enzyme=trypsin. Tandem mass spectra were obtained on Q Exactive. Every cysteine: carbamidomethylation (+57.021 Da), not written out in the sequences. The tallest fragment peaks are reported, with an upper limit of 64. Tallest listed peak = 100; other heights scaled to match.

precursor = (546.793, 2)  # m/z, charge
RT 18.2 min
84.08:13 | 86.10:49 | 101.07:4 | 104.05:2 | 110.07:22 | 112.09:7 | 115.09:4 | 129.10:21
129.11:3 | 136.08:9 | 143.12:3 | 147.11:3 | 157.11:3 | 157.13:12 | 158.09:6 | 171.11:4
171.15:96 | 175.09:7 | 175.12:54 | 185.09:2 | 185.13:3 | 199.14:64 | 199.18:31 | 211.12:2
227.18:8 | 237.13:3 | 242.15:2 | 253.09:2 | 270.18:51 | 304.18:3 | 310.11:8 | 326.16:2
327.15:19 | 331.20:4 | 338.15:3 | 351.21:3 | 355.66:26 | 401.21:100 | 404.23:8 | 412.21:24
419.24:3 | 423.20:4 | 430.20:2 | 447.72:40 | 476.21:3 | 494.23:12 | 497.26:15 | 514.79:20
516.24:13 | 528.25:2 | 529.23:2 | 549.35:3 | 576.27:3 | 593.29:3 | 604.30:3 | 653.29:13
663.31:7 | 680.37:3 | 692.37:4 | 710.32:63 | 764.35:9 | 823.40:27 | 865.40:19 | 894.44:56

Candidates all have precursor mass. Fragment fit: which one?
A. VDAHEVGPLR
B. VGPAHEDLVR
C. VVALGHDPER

Answer C: VVALGHDPER. In terms of matched b and y ions, the counts are 5 for A, 2 for B and 15 for C.

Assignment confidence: 99%
Labelled peaks:
| m/z | ion |
|---|---|
| 175.12 | y1 |
| 401.21 | y3 |
| 516.24 | y4 |
| 653.29 | y5 |
| 327.15 | y5^2 |
| 710.32 | y6 |
| 355.66 | y6^2 |
| 823.40 | y7 |
| 412.21 | y7^2 |
| 894.44 | y8 |
| 447.72 | y8^2 |
| 497.26 | y9^2 |
| 199.14 | b2 |
| 270.18 | b3 |
| 692.37 | b7 |
| 157.11 | y1-18 |
| 158.09 | y1-17 |
| 171.15 | a2 |
| 143.12 | internal VA-28 |
| 157.13 | internal AL-28 |
| 171.11 | internal VA |
| 185.13 | internal AL |
| 242.15 | internal ALG |
| 253.09 | internal HD |
| 310.11 | internal GHD |
| 423.20 | internal LGHD |
| 86.10 | imm(L/I) |
| 110.07 | imm(H) |
| 112.09 | imm(R-17) |
| 129.11 | imm(R) |